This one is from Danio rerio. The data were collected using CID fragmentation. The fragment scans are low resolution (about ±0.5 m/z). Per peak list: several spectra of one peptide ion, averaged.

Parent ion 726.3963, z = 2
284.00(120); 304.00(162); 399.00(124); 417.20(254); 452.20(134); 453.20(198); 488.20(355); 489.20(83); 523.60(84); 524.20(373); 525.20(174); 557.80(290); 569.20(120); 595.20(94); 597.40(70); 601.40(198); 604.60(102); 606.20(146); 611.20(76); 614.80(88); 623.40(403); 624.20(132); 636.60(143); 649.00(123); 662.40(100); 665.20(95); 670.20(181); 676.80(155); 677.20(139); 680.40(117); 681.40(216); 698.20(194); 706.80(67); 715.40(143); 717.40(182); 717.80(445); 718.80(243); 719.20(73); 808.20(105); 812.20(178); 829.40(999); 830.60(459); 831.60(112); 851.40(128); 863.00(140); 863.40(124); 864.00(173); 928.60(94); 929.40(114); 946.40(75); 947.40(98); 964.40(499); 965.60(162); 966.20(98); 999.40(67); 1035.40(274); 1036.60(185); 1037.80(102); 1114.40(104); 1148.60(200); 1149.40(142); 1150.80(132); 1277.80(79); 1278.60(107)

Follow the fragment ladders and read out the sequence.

The precursor ion at m/z 726.3963 carries charge 2+, so its neutral mass is 1450.778 Da.

y series, read from the C-terminus, starting from water plus a proton (19.018):
y2 304.00: +284.98 = a gap that may be E + R, or V + W (this step gives no order)
y3 417.20: +113.20 = L/I
y4 488.20: +71.00 = A
y5 601.40: +113.20 = L/I
y6 715.40: +114.00 = N
y7 829.40: +114.00 = N
y8 928.60: +99.20 = V
y9 999.40: +70.80 = A
y10 1114.40: +115.00 = D
Remainder from the last y ion to MH+: 337.39 = unidentified residues

The b-ion series, read from the N-terminus, with a start of 1.007 (one proton):
b(n) 453.20: +452.19 = unidentified residues
b(n) 524.20: +71.00 = A
b(n) 623.40: +99.20 = V
b(n) 851.40: +228.00 = a gap that may be D + L/I, or E + V, or M + P, or N + N (this step gives no order)
b(n) 964.40: +113.00 = L/I
b(n) 1035.40: +71.00 = A
b(n) 1148.60: +113.20 = L/I
b(n) 1277.80: +129.20 = E
From: last b ion; to: whole peptide (MH+ - H2O); difference: 155.97 = R

These singly charged ions give only part of the sequence: [gap 337.39]DAVNNLALER. Each L may be isoleucine.

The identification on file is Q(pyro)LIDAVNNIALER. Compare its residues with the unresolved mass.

337.39 = Q(pyro)LI (calculated 337.200)
Peptide mass: 1450.778 Da (calculated).

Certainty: 99%
Peak annotations:
829.40  y7
964.40  b9
830.60  y7 13C
717.80  parent-H2O^2
623.40  b6
524.20  b5
488.20  y4
557.80  y10^2
1035.40  b10
417.20  y3
1148.60  b11
601.40  y5
453.20  b4
1036.60  b10 13C
525.20  b5 13C
304.00  y2
965.60  b9 13C
606.20  b6-NH3
715.40  y6
1149.40  b11 13C
851.40  b8
1114.40  y10
947.40  b9-NH3
928.60  y8
489.20  y4 13C
1277.80  b12
946.40  b9-H2O
719.20  b7-H2O
999.40  y9